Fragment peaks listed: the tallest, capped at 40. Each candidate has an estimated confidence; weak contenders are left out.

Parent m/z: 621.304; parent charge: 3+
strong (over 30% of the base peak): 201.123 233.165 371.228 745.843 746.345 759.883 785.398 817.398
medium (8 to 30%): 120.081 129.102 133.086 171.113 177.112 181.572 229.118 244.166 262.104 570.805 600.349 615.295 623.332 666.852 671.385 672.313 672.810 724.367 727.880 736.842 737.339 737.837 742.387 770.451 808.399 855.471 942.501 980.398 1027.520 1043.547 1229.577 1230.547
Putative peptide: DLDADDINSRVEM[+15.9949]KPK
Confidence: 90%
Not ruled out: -
Modifications: oxidation on M13
Calculated monoisotopic mass: 1860.8887 Da
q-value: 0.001
Protein match: Aquaporin-1 (AQP1, P29972)
Residues: 254-269
Protein's organism: Homo sapiens
Observed mass: 1860.890 Da
Assignments:
129.102 → y1-H2O
201.123 → a2
229.118 → b2
244.166 → y2
615.295 → parent-H2O^3
666.852 → y11^2
672.313 → b12^2
724.367 → y12^2
727.880 → y13-CH4SO^2
759.883 → y13^2
785.398 → y14-CH4SO^2
808.399 → y14-H2O^2
817.398 → y14^2

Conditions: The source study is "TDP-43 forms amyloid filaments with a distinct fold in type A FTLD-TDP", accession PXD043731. Sample origin: Homo sapiens. Protease for the digest: chymotrypsin. Instrument and fragmentation method: Orbitrap Eclipse, HCD.